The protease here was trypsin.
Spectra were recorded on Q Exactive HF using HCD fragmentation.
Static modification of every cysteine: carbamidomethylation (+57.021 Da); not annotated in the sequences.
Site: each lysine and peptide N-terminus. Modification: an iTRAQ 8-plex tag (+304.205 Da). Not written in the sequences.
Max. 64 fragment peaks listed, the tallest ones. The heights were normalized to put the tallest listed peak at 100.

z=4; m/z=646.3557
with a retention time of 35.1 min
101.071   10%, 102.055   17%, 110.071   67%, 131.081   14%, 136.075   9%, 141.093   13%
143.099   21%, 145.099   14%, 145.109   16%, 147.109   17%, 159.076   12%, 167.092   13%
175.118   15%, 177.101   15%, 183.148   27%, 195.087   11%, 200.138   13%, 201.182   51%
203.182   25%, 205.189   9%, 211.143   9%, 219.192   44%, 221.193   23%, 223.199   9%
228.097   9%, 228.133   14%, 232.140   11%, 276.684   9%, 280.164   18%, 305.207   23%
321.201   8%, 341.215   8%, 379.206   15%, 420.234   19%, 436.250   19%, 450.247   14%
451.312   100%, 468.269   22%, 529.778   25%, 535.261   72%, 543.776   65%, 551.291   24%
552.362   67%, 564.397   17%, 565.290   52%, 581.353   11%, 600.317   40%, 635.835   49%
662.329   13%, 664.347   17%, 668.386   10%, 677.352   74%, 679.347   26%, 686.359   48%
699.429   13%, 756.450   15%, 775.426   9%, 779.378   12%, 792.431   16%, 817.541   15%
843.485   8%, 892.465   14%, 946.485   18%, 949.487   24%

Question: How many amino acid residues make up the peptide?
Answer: 19 residues.

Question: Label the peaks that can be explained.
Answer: y1+ 451.31, y2+ 552.36, y2++ 276.68, y3+ 699.43, y4+ 756.45, y5+ 843.49, b1+ 420.23, b2+ 535.26, b4+ 779.38, b5+ 892.47, b6+ 949.49, b7++ 543.78, b8++ 600.32, b9++ 635.84, b10++ 686.36, y3-H2O++ 341.22, b10-H2O++ 677.35, SA-CO internal 131.08, SA internal 159.08, GH-CO internal 167.09, PI-CO internal 183.15, GH internal 195.09, PI internal 211.14, GHLA internal 379.21, immonium H 110.07, intact tag 305.21

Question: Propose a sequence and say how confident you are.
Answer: DDPFIGHLATPISASGFTK
Conf.: 0.99

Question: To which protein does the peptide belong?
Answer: Photosystem I reaction center subunit XI (psaL, B0JT88), residues 15 to 33.

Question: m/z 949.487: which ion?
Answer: The peak at m/z 949.487 is assigned to b6+, which represents the first 6 residues (DDPFIG), charge 1+.

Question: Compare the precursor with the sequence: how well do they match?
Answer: Taking 646.3573 as the calculated m/z, the error equals -2.5 ppm.